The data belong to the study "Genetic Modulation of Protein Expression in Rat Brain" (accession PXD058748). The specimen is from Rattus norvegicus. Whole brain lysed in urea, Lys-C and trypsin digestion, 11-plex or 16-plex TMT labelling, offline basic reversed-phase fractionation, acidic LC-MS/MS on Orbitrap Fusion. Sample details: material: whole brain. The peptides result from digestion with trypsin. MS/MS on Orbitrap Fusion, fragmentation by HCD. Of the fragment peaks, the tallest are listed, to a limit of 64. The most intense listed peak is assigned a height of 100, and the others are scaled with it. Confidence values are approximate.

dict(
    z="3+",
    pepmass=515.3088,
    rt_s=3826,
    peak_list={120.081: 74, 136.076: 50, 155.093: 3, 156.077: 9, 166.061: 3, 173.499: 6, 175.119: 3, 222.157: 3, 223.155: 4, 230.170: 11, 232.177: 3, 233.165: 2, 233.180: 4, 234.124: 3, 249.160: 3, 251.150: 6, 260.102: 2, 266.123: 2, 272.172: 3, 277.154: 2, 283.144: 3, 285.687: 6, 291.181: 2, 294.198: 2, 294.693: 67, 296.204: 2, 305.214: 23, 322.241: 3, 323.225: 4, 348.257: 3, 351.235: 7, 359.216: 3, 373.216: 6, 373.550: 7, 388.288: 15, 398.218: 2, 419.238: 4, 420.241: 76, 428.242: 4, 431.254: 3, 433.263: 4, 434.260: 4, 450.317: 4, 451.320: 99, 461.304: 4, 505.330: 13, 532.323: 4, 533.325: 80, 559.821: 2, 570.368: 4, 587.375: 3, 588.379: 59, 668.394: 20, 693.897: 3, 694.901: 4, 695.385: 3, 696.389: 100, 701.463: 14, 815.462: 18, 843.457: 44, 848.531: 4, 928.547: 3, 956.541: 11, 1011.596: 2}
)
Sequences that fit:
- (tmtpro)-DIYFLHK(tmtpro), probability 99%
PTMs: a TMTpro tag on the N-terminus and a TMTpro tag on K7
Matched intensity: 83%
Bonds covered: 6 of 6
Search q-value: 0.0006
Source protein: RasGEF domain family, member 1A (Rasgef1a, A0ABK0LHK1)
Measured neutral mass: 1542.905 Da
Fragment ions: 120.081 (F immonium), 136.076 (Y immonium), 223.155 (internal LH-CO), 249.160 (internal IY-CO), 251.150 (internal LH), 277.154 (internal IY), 294.693 (y2^2), 305.214 (tag ion), 351.235 (y3^2), 398.218 (internal FLH), 420.241 (b1), 451.320 (y1), 505.330 (a2), 533.325 (b2), 570.368 (y2-H2O), 588.379 (y2), 668.394 (a3), 696.389 (b3), 701.463 (y3), 815.462 (a4), 843.457 (b4), 848.531 (y4), 928.547 (a5), 956.541 (b5), 1011.596 (y5)